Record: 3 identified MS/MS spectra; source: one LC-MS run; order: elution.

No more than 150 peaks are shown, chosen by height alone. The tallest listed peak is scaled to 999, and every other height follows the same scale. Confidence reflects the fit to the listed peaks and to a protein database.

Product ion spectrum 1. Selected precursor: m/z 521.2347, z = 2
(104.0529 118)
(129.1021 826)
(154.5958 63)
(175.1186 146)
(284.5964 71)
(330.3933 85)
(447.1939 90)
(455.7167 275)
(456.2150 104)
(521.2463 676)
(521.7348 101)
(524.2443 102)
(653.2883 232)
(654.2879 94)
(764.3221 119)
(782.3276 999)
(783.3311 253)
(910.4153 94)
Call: MKEESFDR
Probability: 99%
Modified residues: none; Measured neutral mass: 1040.455 Da
Explained peaks: 175.1186 y1+, 524.2443 y4+, 653.2883 y5+, 782.3276 y6+, 910.4153 y7+, 455.7167 y7++, 764.3221 y6-H2O+, 104.0529 imm(M), 456.2150 y7++ isotope, 654.2879 y5+ isotope, 783.3311 y6+ isotope

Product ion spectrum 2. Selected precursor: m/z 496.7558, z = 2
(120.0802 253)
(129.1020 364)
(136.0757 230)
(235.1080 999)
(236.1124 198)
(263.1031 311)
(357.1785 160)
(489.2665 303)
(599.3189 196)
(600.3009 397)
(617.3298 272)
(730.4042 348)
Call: DFIQDLNK
Probability: 90%
Modified residues: none; Measured neutral mass: 991.497 Da
Explained peaks: 489.2665 y4+, 617.3298 y5+, 730.4042 y6+, 263.1031 b2+, 129.1020 y1-H2O+, 599.3189 y5-H2O+, 600.3009 y5-NH3+, 235.1080 a2+, 357.1785 int IQD, 120.0802 imm(F), 236.1124 a2+ isotope

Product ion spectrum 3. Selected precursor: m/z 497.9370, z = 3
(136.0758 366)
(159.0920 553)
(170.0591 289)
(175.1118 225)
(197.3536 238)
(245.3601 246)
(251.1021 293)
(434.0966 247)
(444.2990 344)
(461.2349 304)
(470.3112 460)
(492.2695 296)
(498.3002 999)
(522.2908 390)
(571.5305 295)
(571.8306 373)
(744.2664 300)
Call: WYVVDAEGKVLGR
Probability: 90%
Modified residues: none; Measured neutral mass: 1490.789 Da
Explained peaks: 444.2990 y4+, 522.2908 y10++, 571.8306 y11++, 492.2695 parent-NH3+++, 136.0758 imm(Y), 159.0920 imm(W)

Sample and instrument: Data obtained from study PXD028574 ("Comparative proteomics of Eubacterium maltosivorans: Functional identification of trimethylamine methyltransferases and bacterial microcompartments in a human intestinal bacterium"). The sample was obtained from Eubacterium maltosivorans. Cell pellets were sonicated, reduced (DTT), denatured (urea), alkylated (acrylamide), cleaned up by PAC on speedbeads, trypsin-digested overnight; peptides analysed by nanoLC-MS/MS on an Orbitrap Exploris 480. Sample details: material: cells; medium: basal medium with 2.5 g/L peptone and 2.5 g/L yeast extract; time: late exponential phase. Proteins were proteolysed with trypsin. Acquisition: HCD on Orbitrap Exploris 480.